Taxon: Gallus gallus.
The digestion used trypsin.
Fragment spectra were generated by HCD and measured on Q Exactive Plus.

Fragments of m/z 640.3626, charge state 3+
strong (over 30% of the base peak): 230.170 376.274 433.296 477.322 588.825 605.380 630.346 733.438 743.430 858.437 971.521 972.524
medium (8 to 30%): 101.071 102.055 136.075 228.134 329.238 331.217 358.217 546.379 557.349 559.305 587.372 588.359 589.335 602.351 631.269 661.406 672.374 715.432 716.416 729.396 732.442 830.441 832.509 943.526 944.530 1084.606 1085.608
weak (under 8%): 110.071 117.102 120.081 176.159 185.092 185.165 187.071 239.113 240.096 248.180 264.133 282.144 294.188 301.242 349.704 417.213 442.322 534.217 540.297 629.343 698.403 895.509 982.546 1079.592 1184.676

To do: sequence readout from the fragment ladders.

Charge 3+ and m/z 640.3626 put the neutral mass of the precursor at 1918.066 Da.

y series | from C-terminus | start H2O + H+ (19.018):
y1 376.274: +357.256 = K(+229.16)
y2 433.296: +57.022 = G
y3 546.379: +113.083 = L/I
y4 661.406: +115.027 = D
y5 732.442: +71.036 = A
y6 895.509: +163.067 = Y
y7 982.546: +87.037 = S
y8 1079.592: +97.046 = P
Taking the last y ion from MH+ leaves 839.48 = an open gap

b ions: N-terminus first, starting mass one proton (1.007):
b1 331.217: +330.210 = T with the terminal +229.16
b3 559.305: +228.088 = maybe M + P, or N + N; order not shown
b4 630.346: +71.041 = A
b5 743.430: +113.084 = L/I

Given the precursor mass, the b ion at 743.430 and the y ion at 1079.592 break bonds that are 97.06 apart: P

The steps fix [TMT6plex]-T<gap 228.088>ALPPSYADLGK[TMT6plex], where a mass stands for residues that they leave open. Read L as L or I.

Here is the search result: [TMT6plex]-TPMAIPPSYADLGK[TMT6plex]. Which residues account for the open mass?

PM weighs 228.093, for the gap of 228.088.
The whole peptide comes to 1918.064 Da, against 1918.066 measured.

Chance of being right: 99%
Peak assignments: 136.075 imm(Y); 230.170 intact tag; 264.133 internal PPS-H2O; 282.144 internal PPS; 331.217 b1; 376.274 y1; 433.296 y2; 534.217 internal PSYAD; 540.297 y8²⁺; 546.379 y3; 559.305 b3; 588.825 y9²⁺; 602.351 a4; 630.346 b4; 631.269 internal PPSYAD; 661.406 y4; 672.374 y11-NH3²⁺; 715.432 a5; 732.442 y5; 743.430 b5; 895.509 y6; 982.546 y7; 1079.592 y8
Probably mixed in: [TMT6plex]-VLDDGELLVQQTK[TMT6plex], 3+, precursor 639.38. Ions: 442.322 b2; 477.322 y2; 557.349 b3; 605.380 y3; 729.396 b5; 733.438 y4; 832.509 y5; 858.437 b6; 971.521 b7; 1084.606 b8